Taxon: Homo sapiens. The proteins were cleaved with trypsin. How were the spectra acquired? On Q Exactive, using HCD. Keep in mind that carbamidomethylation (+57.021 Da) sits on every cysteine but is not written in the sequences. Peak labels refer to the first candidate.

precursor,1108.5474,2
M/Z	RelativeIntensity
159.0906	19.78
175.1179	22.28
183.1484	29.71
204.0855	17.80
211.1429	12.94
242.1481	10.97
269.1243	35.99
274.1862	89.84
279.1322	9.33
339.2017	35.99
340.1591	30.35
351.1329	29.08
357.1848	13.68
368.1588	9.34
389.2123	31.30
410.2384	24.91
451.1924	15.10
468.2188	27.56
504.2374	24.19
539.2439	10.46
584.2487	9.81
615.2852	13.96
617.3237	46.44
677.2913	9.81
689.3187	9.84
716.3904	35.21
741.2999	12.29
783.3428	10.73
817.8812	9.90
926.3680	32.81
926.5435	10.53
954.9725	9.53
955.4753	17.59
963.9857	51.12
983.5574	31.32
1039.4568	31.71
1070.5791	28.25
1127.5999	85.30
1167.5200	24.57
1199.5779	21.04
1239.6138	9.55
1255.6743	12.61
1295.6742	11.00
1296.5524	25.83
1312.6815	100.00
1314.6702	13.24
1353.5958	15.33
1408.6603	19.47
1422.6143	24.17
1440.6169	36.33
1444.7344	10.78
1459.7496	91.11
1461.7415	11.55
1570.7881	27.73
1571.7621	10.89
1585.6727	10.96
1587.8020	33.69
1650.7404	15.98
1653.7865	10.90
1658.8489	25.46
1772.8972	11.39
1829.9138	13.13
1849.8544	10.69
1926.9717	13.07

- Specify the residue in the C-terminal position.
  The residue is arginine (R).

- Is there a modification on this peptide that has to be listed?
  The answer is no.

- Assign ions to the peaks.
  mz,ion
175.1179,y1
274.1862,y2
389.2123,y3
504.2374,y4
617.3237,y5
716.3904,y6
983.5574,y9
1070.5791,y10
1127.5999,y11
1255.6743,y12
1312.6815,y13
1459.7496,y14
1587.8020,y15
1658.8489,y16
1772.8972,y17
1829.9138,y18
1926.9717,y19
963.9857,y19++
1295.6742,y13-NH3
1570.7881,y15-NH3
954.9725,y19-H2O++
955.4753,y19-NH3++
183.1484,internal PI-CO
211.1429,internal PI
269.1243,internal PGN
340.1591,internal APGN
468.2188,internal PGNAQ
615.2852,internal PGNAQF

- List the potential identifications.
  MSAPGNAQFGQGSGPIVLDDVR
Certainty: fairly confident, 90%

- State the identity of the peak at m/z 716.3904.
  Peak at m/z 716.3904, assigned y6: the last 6 residues (VLDDVR), charge 1+.

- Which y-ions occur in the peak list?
  y1, y2, y3, y4, y5, y6, y9, y10, y11, y12, y13, y14, y15, y16, y17, y18 and y19.

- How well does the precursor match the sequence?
  That is an error of +5.0 ppm, since the calculated m/z is 1108.5419.

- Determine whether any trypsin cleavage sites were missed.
  None were missed.